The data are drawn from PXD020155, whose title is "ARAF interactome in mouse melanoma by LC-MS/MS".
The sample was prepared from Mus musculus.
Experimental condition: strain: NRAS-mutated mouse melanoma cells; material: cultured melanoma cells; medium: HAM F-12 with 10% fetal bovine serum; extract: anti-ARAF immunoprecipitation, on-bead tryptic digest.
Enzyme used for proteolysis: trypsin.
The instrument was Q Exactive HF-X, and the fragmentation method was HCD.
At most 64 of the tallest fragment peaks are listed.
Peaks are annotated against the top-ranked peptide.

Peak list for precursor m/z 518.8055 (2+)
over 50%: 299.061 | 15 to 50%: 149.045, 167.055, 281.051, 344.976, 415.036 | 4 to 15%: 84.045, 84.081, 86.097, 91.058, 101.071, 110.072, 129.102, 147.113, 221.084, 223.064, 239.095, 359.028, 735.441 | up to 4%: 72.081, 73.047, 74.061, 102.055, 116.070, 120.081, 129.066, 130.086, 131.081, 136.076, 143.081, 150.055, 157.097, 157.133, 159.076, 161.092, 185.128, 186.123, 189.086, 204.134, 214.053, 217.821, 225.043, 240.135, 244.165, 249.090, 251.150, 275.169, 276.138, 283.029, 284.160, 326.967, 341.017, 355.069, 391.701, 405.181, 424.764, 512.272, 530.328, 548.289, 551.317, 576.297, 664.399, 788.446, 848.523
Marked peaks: 74.061 (imm T); 84.045 (imm E-H2O); 84.081 (imm K-NH3); 86.097 (imm L/I); 102.055 (imm E); 120.081 (imm F); 129.102 (y1-H2O); 130.086 (y1-NH3); 147.113 (y1); 161.092 (a2); 189.086 (b2); 284.160 (b3-H2O); 424.764 (y7^2); 551.317 (y4); 664.399 (y5); 735.441 (y6); 848.523 (y7)
Proposed sequence: STIAIEKFK, probability 50% / STLINTLFK, probability 40%
More than one peptide fits the precursor and some of the fragments.